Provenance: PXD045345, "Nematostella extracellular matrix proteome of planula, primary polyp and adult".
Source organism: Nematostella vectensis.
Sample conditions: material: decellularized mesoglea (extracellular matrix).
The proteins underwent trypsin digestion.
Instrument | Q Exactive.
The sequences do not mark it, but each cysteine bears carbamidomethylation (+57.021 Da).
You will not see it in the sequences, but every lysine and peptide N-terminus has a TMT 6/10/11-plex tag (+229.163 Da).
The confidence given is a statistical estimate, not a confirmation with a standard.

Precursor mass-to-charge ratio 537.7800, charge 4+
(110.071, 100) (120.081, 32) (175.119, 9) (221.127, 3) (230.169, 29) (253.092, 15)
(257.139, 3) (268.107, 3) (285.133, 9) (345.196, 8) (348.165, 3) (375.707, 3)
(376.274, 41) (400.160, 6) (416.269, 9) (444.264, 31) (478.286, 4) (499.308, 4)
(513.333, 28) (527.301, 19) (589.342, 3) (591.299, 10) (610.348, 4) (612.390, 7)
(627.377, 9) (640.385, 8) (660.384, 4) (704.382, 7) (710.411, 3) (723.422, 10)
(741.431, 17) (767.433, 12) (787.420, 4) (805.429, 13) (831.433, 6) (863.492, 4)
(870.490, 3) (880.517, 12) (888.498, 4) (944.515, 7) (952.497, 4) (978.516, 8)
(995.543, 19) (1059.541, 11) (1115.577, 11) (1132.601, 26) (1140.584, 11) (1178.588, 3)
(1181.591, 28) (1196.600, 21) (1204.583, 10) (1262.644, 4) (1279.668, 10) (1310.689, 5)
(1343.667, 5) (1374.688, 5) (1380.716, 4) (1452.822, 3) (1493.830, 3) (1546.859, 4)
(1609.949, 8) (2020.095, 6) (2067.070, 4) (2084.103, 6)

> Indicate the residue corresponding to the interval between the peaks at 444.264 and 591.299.
For a gap of 147.035, the match is methionine (M) with oxidation, with residue mass 147.035.

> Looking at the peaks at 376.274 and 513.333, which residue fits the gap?
Taking the difference yields 137.059, in agreement with histidine (H), residue mass 137.059.

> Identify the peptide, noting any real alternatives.
DVM(ox)ITFHDLGM(ox)NHK (99%)

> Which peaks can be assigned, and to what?
| m/z | ion |
|---|---|
| 376.274 | y1 |
| 513.333 | y2 |
| 627.377 | y3 |
| 831.433 | y5 |
| 944.515 | y6 |
| 1059.541 | y7 |
| 1196.600 | y8 |
| 1343.667 | y9 |
| 345.196 | b1 |
| 444.264 | b2 |
| 591.299 | b3 |
| 704.382 | b4 |
| 805.429 | b5 |
| 952.497 | b6 |
| 1204.583 | b8 |
| 1374.688 | b10 |
| 610.348 | y3-17 |
| 710.411 | y4-64 |
| 767.433 | y5-64 |
| 880.517 | y6-64 |
| 995.543 | y7-64 |
| 1132.601 | y8-64 |
| 1178.588 | y8-18 |
| 1279.668 | y9-64 |
| 1380.716 | y10-64 |
| 527.301 | b3-64 |
| 640.385 | b4-64 |
| 741.431 | b5-64 |
| 787.420 | b5-18 |
| 888.498 | b6-64 |
| 1140.584 | b8-64 |
| 1310.689 | b10-64 |
| 416.269 | a2 |
| 253.092 | internal HD |
| 257.139 | internal FH-28 |
| 285.133 | internal FH |
| 400.160 | internal FHD |
| 110.071 | immonium H |
| 120.081 | immonium F |
| 230.169 | whole tag |

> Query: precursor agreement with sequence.
Taking 537.7800 as the calculated m/z, the error equals 0.0 ppm.

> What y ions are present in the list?
y1, y2, y3, y5, y6, y7, y8 and y9.

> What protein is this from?
Protein NDRG3 (NEMVEDRAFT_v1g247562, A7SUY2), residues 40 to 53.

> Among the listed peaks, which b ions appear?
b1, b2, b3, b4, b5, b6, b8 and b10.